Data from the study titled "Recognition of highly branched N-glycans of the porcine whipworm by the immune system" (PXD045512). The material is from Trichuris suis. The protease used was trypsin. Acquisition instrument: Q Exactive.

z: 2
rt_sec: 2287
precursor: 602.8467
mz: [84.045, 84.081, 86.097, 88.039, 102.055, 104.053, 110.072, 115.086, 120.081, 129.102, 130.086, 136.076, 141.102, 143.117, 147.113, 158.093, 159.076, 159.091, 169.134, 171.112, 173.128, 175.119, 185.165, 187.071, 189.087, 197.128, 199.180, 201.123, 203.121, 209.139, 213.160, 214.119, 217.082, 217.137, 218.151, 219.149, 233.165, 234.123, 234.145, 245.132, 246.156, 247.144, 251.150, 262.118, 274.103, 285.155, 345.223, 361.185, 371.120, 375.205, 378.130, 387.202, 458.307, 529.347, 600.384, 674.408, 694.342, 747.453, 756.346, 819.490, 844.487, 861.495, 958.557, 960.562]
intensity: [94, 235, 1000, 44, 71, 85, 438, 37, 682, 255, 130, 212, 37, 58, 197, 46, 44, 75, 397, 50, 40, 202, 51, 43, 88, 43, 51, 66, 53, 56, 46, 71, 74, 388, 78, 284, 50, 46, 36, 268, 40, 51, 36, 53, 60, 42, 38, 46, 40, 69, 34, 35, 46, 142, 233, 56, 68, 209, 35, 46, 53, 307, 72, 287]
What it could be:
  LMVNFAALVAR, secure
Mods: none | Chemical formula: C55H93N15O13S | Theoretical neutral mass: 1203.6798 Da | Error: -0.8 ppm | Intensity explained: 53% | Bonds covered: 9 of 10 | From protein: Uncharacterized protein (M513_01394, A0A085MKH8) | Protein positions: 11-21 | Precursor neutral mass: 1203.679 Da | Order not fixed by the main ion series: L1-M2
Matched peaks: imm(L/I) at 86.10 | imm(M) at 104.05 | imm(F) at 120.08 | int VA-CO at 143.12 | y1-NH3 at 158.09 | int VA at 171.11 | y1 at 175.12 | int LV-CO at 185.17 | int LV at 213.16 | int VN at 214.12 | a2 at 217.14 | int NF-CO at 234.12 | b2 at 245.13 | y2 at 246.16 | int NF at 262.12 | y3 at 345.22 | int VNF at 361.19 | y4 at 458.31 | y5 at 529.35 | y6 at 600.38 | y7 at 747.45 | y8 at 861.50 | y9 at 960.56